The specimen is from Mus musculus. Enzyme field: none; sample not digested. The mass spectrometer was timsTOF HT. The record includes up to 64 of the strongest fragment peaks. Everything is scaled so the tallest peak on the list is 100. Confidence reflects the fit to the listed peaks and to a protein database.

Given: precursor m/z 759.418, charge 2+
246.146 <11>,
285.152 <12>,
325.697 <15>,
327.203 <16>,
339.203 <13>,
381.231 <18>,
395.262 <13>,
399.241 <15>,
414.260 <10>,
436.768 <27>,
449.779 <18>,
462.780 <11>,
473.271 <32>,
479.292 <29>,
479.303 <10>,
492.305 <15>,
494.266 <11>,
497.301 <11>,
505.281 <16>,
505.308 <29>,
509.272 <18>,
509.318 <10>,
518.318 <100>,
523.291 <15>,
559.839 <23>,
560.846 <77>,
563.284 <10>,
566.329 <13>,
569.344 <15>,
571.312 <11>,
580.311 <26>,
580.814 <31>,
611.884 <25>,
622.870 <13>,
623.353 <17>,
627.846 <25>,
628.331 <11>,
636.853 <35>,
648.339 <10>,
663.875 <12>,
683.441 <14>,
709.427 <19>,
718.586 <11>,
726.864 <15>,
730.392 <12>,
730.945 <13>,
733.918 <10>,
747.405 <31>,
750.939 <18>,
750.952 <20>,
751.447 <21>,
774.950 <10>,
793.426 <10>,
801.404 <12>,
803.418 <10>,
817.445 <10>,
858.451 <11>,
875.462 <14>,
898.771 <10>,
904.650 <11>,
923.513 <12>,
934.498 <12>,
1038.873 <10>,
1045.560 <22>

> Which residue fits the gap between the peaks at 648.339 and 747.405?
The distance between the peaks is 99.066, which fits the residue mass of valine (V), 99.068.

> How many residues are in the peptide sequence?
It contains 13 residues.

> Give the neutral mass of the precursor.
Neutral mass = 2 × (m/z − 1.00728) = 1516.821 Da.

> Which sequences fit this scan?
* EIKNYVQGINLVQ, 98%

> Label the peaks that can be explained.
246.146 is y2, 327.203 is internal-NLV, 473.271 is y4, 505.281 is internal-KNYV, 523.291 is b9++, 571.312 is b10-H2O++, 580.311 is b10++, 580.814 is b10++ 13C, 627.846 is b11-H2O++, 628.331 is b11-NH3++, 636.853 is b11++, 648.339 is b5, 747.405 is b6, 858.451 is b7-NH3, 875.462 is b7, 1045.560 is b9

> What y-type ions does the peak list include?
y2 and y4.